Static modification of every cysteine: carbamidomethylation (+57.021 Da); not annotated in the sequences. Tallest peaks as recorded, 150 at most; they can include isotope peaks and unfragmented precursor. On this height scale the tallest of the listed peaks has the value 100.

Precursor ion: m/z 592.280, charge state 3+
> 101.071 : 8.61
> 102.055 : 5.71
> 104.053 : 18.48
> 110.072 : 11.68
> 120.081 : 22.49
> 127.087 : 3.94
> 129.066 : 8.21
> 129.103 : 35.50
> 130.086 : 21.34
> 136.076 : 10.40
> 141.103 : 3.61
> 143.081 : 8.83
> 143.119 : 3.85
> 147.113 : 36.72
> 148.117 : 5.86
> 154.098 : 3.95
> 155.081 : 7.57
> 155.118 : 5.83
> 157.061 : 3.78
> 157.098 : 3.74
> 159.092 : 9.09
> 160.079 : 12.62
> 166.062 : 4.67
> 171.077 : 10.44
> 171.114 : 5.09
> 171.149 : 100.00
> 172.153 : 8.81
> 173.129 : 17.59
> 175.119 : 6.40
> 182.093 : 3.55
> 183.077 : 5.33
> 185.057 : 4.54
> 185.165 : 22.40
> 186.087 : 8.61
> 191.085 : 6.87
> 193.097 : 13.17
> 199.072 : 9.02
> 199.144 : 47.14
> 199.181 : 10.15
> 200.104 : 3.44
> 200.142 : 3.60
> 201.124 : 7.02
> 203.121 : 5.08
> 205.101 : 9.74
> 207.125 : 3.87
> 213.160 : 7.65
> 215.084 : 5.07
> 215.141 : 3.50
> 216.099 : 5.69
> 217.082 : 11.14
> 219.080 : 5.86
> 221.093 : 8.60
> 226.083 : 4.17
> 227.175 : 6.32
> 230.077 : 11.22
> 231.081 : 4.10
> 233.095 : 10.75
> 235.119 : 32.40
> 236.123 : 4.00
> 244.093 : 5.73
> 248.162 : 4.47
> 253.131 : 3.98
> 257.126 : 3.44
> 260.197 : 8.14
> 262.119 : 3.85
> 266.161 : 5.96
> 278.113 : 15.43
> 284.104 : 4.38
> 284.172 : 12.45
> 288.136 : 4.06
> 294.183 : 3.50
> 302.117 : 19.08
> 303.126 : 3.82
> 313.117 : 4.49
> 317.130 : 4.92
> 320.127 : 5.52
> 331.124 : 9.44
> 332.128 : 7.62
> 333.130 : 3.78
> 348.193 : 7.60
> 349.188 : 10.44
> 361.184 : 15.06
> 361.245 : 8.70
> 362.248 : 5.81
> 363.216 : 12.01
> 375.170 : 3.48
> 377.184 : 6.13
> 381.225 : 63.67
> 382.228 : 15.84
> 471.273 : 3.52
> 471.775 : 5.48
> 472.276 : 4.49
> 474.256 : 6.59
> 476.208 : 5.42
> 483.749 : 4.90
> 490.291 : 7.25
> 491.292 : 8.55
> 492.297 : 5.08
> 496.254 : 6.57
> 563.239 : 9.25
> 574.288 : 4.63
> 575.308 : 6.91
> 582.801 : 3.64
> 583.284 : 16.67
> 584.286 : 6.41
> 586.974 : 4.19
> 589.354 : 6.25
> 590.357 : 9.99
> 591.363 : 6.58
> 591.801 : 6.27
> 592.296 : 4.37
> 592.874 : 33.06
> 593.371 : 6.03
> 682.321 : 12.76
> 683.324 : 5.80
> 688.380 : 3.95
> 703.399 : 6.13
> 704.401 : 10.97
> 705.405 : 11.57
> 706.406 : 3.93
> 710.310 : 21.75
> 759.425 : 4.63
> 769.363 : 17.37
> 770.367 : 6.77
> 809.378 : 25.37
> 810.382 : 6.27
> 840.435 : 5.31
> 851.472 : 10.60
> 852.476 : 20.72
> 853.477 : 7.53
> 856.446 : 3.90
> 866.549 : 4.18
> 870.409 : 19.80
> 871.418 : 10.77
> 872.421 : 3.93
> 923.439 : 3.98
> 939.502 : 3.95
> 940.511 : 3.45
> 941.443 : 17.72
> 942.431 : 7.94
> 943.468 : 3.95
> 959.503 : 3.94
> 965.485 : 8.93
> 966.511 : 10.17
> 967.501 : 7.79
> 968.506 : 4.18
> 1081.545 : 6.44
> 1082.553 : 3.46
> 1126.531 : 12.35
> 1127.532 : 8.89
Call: VVMTSMGQATWSDPHK
Posterior probability: 0.99
Monoisotopic mass: 1773.8178 Da | Intensity explained: 39% | Backbone bonds with an ion: 10 of 15 | Precursor neutral mass: 1773.818 Da | Residues whose order the peaks leave open: M3-M6, G7-Q8
Fragment ions:
m/z 101.071: Q immonium
m/z 104.053: M immonium
m/z 110.072: H immonium
m/z 129.103: y1-H2O
m/z 130.086: y1-NH3
m/z 147.113: y1
m/z 148.117: y1 iso1
m/z 159.092: W immonium
m/z 171.149: a2
m/z 172.153: a2 iso1
m/z 199.144: b2
m/z 257.126: internal GQA
m/z 266.161: y2-H2O
m/z 284.172: y2
m/z 302.117: internal MTS-H2O
m/z 317.130: internal MGQ
m/z 320.127: internal MTS
m/z 363.216: y3-H2O
m/z 381.225: y3
m/z 382.228: y3 iso1
m/z 496.254: y4
m/z 583.284: y5
m/z 584.286: y5 iso1
m/z 769.363: y6
m/z 770.367: y6 iso1
m/z 870.409: y7
m/z 871.418: y7 iso1
m/z 872.421: y7 iso2
m/z 923.439: y8-H2O
m/z 941.443: y8
m/z 1126.531: y10
m/z 1127.532: y10 iso1

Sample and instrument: The material is from Homo sapiens. Conditions of this sample: method: Q Exactive, LC-MS/MS. MS/MS fragmentation: HCD.